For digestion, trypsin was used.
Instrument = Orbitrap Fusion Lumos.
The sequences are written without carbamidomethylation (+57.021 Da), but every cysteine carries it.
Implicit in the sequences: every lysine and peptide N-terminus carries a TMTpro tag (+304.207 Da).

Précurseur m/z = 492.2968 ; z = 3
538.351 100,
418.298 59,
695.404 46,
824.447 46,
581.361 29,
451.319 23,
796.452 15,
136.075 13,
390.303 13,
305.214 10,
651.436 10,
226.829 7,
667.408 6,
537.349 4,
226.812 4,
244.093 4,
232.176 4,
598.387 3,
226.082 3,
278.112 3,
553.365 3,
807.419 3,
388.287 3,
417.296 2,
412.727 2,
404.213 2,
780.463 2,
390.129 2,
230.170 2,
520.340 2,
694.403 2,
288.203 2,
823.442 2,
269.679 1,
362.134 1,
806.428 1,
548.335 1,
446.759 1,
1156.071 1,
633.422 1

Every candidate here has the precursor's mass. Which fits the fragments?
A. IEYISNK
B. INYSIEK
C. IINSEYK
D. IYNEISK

D fits best. How many b and y ions does each candidate match? 2 for A, 4 for B, 2 for C and 8 for D.

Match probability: 99%
Annotated peaks:
y1 +K 451.32
y2 +S 538.35
y2 2+ 269.68
y3 +I 651.44
b1 +I 418.30
b2 +Y 581.36
b3 +N 695.40
b4 +E 824.45
y2-H2O 520.34
y3-H2O 633.42
b4-H2O 806.43
b4-NH3 807.42
a1 390.30
a2 553.37
a3 667.41
a4 796.45
int(NE-H2O) 226.08
int(NE) 244.09
int(YN) 278.11
imm(Y) 136.08
intact tag 305.21